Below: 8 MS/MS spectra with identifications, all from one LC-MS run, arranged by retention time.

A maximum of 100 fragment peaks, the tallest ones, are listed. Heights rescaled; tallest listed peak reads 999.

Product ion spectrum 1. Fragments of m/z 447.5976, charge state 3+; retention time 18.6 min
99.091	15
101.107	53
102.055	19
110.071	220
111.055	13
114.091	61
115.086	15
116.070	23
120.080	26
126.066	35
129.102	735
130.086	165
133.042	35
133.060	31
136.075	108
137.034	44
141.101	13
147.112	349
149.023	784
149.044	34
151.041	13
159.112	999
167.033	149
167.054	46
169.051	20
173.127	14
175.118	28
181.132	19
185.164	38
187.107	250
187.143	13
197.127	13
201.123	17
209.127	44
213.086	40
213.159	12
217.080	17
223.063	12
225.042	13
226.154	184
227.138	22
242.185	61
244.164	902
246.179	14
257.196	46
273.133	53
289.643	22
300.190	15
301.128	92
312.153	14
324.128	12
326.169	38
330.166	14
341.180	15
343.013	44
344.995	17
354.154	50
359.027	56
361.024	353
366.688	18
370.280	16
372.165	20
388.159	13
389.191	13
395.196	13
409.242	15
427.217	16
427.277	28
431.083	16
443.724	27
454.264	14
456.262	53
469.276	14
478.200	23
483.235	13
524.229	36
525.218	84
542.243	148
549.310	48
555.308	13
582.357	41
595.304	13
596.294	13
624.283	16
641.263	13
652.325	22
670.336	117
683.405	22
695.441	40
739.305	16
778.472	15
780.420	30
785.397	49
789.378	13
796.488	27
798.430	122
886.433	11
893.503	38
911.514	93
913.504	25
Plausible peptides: {"SVIKKPDLTDPK": 0.99}
PTMs: none
Elemental formula: C60H105N15O19
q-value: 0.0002
Source protein: Cytochrome b6-f complex subunit 4 (petD, A0T0B7)
Labelled peaks: {"101.11": "imm. K", "129.10": "y1-H2O", "130.09": "y1-NH3", "147.11": "y1", "159.11": "a2", "187.11": "b2", "226.15": "y2-H2O", "227.14": "y2-NH3", "244.16": "y2", "300.19": "b3", "312.15": "DLT-H2O internal", "326.17": "PDL internal", "330.17": "DLT internal", "341.18": "y3-H2O", "370.28": "IKK internal", "427.22": "PDLT internal", "454.26": "KPDL internal", "469.28": "KKPD internal", "542.24": "PDLTD internal", "549.31": "b10++", "555.31": "y5-H2O", "670.34": "y6-H2O", "785.40": "y7"}

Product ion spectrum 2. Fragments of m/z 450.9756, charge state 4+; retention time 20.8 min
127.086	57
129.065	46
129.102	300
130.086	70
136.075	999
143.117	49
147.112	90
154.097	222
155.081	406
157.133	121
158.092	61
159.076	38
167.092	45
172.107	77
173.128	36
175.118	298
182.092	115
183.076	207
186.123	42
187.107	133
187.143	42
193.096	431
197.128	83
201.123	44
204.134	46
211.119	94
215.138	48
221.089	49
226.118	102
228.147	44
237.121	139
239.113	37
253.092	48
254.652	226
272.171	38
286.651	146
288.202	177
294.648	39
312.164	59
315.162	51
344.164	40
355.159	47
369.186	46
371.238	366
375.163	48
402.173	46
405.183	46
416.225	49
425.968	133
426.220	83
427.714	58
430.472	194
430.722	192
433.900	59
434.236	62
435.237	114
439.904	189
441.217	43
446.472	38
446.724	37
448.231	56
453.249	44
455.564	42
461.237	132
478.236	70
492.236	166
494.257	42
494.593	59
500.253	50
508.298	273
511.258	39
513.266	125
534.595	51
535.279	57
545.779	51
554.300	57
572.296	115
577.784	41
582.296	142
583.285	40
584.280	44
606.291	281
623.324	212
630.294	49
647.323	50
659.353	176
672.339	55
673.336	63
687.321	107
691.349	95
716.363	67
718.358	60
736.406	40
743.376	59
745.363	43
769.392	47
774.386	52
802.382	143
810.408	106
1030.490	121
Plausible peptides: {"QAGYARPQEIDHM(ox)LR": 0.99}
PTMs: oxidation on M13
Elemental formula: C76H121N25O24S
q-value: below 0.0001
Source protein: Uncharacterized protein (PTTT1_LOCUS22169, A0A8J9X2B5)
Labelled peaks: {"136.08": "imm. Y", "158.09": "y1-NH3", "172.11": "a2", "175.12": "y1", "182.09": "b2-H2O", "183.08": "b2-NH3", "239.11": "b3-H2O", "254.65": "y4-CH4SO++", "286.65": "y4++", "288.20": "y2", "312.16": "y5-CH4SO++", "315.16": "b6-H2O++", "344.16": "y5++", "355.16": "PQE internal", "371.24": "y3-CH4SO", "402.17": "b4-H2O", "427.71": "b8-H2O++", "435.24": "y3", "446.47": "p-H2O++++", "446.72": "p-H2O++++ 13C", "448.23": "GYAR internal", "461.24": "y11+++", "492.24": "b9-H2O++", "508.30": "y4-CH4SO", "511.26": "RPQE internal", "534.60": "y13+++", "572.30": "y4", "577.78": "y9++", "606.29": "b11-H2O++", "623.32": "y5-CH4SO", "630.29": "b6-NH3", "647.32": "b6", "659.35": "y11-CH4SO++", "687.32": "y5", "691.35": "y11++", "736.41": "y6-CH4SO"}

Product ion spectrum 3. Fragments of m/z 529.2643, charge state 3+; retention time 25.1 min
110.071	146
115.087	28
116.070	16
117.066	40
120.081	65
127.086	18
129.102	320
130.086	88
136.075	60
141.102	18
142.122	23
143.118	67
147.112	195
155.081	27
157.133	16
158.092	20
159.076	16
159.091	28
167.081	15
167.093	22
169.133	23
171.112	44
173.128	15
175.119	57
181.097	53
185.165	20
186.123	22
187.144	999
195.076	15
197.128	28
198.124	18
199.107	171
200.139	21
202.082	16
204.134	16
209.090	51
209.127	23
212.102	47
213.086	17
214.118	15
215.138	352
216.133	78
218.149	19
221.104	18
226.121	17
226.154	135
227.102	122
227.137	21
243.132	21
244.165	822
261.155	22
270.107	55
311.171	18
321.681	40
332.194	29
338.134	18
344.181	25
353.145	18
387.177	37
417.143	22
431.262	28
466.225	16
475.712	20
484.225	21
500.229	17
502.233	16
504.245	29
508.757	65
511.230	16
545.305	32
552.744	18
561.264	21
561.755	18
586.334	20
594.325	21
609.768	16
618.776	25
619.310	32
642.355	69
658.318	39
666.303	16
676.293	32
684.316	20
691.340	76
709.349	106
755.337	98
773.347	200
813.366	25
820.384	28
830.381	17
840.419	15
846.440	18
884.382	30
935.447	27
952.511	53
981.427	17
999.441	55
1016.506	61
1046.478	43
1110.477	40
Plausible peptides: {"TLEPEPGDM(ox)LKDPK": 0.90}
PTMs: oxidation on M9
Elemental formula: C68H112N16O25S
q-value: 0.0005
Source protein: S1 motif domain-containing protein (PHATRDRAFT_10847, B7FU58)
Labelled peaks: {"127.09": "PG-CO internal", "129.10": "y1-H2O", "130.09": "y1-NH3", "147.11": "y1", "155.08": "PG internal", "187.14": "a2", "197.13": "b2-H2O", "199.11": "EP-CO internal", "209.09": "EP-H2O internal", "213.09": "DP internal", "215.14": "b2", "226.15": "y2-H2O", "227.10": "EP internal", "227.14": "y2-NH3", "243.13": "LE internal", "244.17": "y2", "270.11": "PGD internal", "344.18": "b3", "417.14": "PGDM(ox) internal", "504.25": "DM(ox)LK internal", "508.76": "y9++", "658.32": "PGDM(ox)LK internal", "952.51": "y9-CH4SO", "1016.51": "y9"}

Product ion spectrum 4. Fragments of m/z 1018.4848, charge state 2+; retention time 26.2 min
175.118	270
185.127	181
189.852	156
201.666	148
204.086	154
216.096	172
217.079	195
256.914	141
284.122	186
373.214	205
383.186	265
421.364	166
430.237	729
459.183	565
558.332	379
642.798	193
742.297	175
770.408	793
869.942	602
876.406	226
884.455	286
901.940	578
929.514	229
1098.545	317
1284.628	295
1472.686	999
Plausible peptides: {"ALSEYSTGEDVNPDKGPTR": 0.99}
PTMs: none
Elemental formula: C85H134N24O34
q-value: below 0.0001
Source protein: D-glucono-1,5-lactone lactonohydrolase (PHATRDRAFT_49486, B7GAS1)
Labelled peaks: {"175.12": "y1", "185.13": "b2", "217.08": "SE internal", "373.21": "y3", "383.19": "b4-H2O", "430.24": "y4", "558.33": "y5", "770.41": "y7", "884.46": "y8", "1098.55": "y10", "1472.69": "y14"}

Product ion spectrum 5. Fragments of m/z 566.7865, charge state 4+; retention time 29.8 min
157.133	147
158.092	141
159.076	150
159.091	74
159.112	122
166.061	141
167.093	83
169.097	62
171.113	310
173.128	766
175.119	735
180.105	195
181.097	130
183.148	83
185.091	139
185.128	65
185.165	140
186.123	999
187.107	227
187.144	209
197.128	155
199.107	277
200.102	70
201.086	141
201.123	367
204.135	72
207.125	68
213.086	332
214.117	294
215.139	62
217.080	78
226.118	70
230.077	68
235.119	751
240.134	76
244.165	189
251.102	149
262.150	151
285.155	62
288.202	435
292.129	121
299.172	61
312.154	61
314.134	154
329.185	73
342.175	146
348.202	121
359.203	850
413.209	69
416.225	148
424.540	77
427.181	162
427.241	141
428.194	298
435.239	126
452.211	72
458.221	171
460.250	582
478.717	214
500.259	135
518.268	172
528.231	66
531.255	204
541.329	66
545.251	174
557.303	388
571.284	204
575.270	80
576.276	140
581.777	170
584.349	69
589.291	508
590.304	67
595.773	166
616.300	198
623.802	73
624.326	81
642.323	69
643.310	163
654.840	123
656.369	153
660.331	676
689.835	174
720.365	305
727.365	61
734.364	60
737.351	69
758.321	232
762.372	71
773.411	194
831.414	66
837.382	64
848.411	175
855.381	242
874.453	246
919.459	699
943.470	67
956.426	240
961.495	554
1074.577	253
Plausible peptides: {"TPDVDNAKDPHISTLAETPSR": 0.99}
PTMs: none
Elemental formula: C95H154N28O36
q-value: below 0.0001
Source protein: Domain of unknown function at the cortex 1 domain-containing protein (PHATRDRAFT_48211, B7G6C7)
Labelled peaks: {"158.09": "y1-NH3", "171.11": "a2", "175.12": "y1", "180.11": "y3++", "181.10": "b2-H2O", "199.11": "b2", "262.15": "y2", "312.15": "PDV internal", "314.13": "b3", "342.18": "y3-NH3", "348.20": "PHI internal", "359.20": "y3", "427.18": "PDVD internal", "460.25": "y4", "478.72": "b9++", "528.23": "b5", "571.28": "y5-H2O", "589.29": "y5", "595.77": "b11++", "642.32": "y6-H2O", "643.31": "y6-NH3", "654.84": "y12++", "660.33": "y6", "737.35": "b14-H2O++", "773.41": "y7", "874.45": "y8", "943.47": "y9-H2O", "956.43": "b9", "961.50": "y9", "1074.58": "y10"}

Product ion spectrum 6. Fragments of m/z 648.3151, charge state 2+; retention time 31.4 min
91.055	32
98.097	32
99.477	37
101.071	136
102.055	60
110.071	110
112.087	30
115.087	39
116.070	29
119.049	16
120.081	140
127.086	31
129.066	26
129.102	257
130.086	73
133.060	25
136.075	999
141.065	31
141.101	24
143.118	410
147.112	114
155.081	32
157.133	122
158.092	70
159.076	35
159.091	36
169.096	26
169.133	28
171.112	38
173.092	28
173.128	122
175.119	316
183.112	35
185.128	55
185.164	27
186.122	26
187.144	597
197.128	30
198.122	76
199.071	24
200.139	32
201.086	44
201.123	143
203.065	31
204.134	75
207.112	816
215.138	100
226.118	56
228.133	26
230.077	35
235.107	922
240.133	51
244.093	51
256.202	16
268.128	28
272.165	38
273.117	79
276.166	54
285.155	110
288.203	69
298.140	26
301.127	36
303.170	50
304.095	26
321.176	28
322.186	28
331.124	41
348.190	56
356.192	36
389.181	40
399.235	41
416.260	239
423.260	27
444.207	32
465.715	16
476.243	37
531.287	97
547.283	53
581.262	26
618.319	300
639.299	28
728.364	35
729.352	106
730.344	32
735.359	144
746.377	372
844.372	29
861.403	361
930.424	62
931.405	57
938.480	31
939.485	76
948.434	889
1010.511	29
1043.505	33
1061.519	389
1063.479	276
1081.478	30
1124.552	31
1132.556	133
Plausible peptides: {"YALSDQSDQLR": 0.99}
PTMs: none
Elemental formula: C54H86N16O21
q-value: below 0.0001
Source protein: Signal peptidase complex subunit 3 (PHATR_18533, B5Y4T0)
Labelled peaks: {"101.07": "imm. Q", "112.09": "imm. R-NH3", "136.08": "imm. Y", "157.13": "AL-CO internal", "158.09": "y1-NH3", "173.13": "LS-CO internal", "175.12": "y1", "183.11": "LS-H2O internal", "185.13": "AL internal", "201.12": "LS internal", "203.07": "SD internal", "207.11": "a2", "235.11": "b2", "244.09": "DQ internal", "288.20": "y2", "331.12": "SDQ internal", "348.19": "b3", "399.24": "y3-NH3", "416.26": "y3", "444.21": "LSDQ internal", "465.72": "y8-H2O++", "531.29": "y4", "618.32": "y5", "728.36": "y6-H2O", "729.35": "y6-NH3", "746.38": "y6", "844.37": "y7-NH3", "861.40": "y7", "930.42": "y8-H2O", "931.41": "y8-NH3", "948.43": "y8", "1043.51": "y9-H2O", "1061.52": "y9", "1132.56": "y10"}

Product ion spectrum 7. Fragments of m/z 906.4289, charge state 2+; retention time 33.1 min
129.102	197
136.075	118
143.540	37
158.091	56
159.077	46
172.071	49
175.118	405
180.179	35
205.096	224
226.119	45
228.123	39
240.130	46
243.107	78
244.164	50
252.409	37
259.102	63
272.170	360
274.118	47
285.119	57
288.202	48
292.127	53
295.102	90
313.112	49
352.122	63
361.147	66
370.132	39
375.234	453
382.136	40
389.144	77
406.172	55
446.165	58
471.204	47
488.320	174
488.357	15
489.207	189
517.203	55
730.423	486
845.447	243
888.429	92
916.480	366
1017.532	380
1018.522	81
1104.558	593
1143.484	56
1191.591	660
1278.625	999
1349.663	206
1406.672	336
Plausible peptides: {"FGSNGASSSTADNQISLR": 0.99}
PTMs: none
Elemental formula: C73H118N24O30
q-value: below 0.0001
Source protein: Transmembrane protein (PTTT1_LOCUS23403, A0A8J9X425)
Labelled peaks: {"158.09": "y1-NH3", "159.08": "AS internal", "172.07": "NG internal", "175.12": "y1", "205.10": "b2", "243.11": "NQ internal", "259.10": "GSN internal", "274.12": "b3-H2O", "288.20": "y2", "292.13": "b3", "375.23": "y3", "389.14": "b4-NH3", "406.17": "b4", "446.17": "b5-NH3", "488.32": "y4", "517.20": "b6-NH3", "730.42": "y6", "845.45": "y7", "916.48": "y8", "1017.53": "y9", "1104.56": "y10", "1191.59": "y11", "1278.63": "y12", "1349.66": "y13", "1406.67": "y14"}

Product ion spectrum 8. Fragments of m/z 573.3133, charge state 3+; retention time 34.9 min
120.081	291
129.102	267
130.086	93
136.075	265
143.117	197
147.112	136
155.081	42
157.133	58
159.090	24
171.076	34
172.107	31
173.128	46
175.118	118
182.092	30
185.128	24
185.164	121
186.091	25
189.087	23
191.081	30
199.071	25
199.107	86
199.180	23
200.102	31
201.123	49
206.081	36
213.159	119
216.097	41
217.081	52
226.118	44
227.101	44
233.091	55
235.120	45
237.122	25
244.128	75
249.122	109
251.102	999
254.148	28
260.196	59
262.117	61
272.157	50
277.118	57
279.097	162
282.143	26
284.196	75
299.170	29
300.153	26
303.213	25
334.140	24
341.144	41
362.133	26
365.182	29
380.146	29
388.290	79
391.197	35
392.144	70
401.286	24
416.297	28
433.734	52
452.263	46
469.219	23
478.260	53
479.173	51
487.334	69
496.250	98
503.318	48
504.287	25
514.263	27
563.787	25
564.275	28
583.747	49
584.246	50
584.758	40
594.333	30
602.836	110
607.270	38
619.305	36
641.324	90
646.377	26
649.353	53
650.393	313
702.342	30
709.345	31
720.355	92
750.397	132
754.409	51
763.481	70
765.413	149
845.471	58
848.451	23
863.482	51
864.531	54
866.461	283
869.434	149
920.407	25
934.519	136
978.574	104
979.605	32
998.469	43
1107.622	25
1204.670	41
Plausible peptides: {"QAVTNPENTLYAIKR": 0.99}
PTMs: none
Elemental formula: C75H124N22O24
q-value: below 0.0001
Source protein: Heat shock protein 70 (PTTT1_LOCUS3339, A0A8J9X113)
Labelled peaks: {"136.08": "imm. Y", "172.11": "a2", "175.12": "y1", "182.09": "b2-H2O", "200.10": "b2", "282.14": "b3-NH3", "299.17": "b3", "303.21": "y2", "416.30": "y3", "487.33": "y4", "496.25": "b5-H2O", "514.26": "b5", "594.33": "y10-NH3++", "602.84": "y10++", "650.39": "y5", "763.48": "y6", "864.53": "y7", "978.57": "y8", "1107.62": "y9", "1204.67": "y10"}
Probably mixed in: DYTDFDKIK/2 at m/z 572.78, with y1 147.11, y2 260.20, b2 279.10, b3 380.15, y3 388.29, y4 503.32, y6 765.41, y7 866.46

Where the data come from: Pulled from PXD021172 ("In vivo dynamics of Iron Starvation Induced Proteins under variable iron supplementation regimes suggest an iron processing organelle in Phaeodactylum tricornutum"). Sample species: Phaeodactylum tricornutum. Sample conditions: material: cells. The protease here was trypsin. The spectra were recorded on Q Exactive Plus.